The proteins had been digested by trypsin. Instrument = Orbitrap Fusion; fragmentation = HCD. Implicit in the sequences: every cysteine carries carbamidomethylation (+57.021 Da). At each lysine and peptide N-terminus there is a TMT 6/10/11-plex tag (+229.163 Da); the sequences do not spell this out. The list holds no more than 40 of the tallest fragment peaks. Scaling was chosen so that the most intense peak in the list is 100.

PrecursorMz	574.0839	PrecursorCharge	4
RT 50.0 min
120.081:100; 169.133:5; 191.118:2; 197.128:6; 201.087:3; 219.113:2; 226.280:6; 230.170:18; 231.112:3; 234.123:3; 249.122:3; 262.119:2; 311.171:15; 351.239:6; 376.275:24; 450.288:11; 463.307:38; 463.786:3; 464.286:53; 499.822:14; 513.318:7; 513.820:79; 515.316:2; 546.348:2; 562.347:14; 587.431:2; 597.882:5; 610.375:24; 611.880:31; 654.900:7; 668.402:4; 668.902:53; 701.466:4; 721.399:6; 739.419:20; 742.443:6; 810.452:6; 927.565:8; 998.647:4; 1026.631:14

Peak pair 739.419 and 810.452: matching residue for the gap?
The gap comes to 71.033. The residue that fits is alanine (A), residue mass 71.037.

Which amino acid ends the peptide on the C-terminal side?
Lysine, K.

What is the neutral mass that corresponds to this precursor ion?
The m/z less the proton mass (1.00728), all multiplied by 4, is 2292.306 Da.

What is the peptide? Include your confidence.
KNPEVPVNFAEFSK
Chance of being right: 99%
Alternatives: none in contention

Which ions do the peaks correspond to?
{"376.275": "y1", "463.307": "y2", "610.375": "y3", "739.419": "y4", "810.452": "y5", "587.431": "b1", "701.466": "b2", "351.239": "b2 2+", "927.565": "b4", "464.286": "b4 2+", "1026.631": "b5", "513.820": "b5 2+", "562.347": "b6 2+", "611.880": "b7 2+", "668.902": "b8 2+", "742.443": "b9 2+", "169.133": "internal VP-CO", "191.118": "internal FA-CO", "197.128": "internal VP", "201.087": "internal AE", "219.113": "internal FA", "234.123": "internal NF-CO", "262.119": "internal NF", "311.171": "internal PVN", "120.081": "imm. F", "230.170": "cleaved tag"}

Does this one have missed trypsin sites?
1 missed: after K1.

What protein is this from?
High mobility group protein B3 (HMGB3, O15347), residues 30 to 43.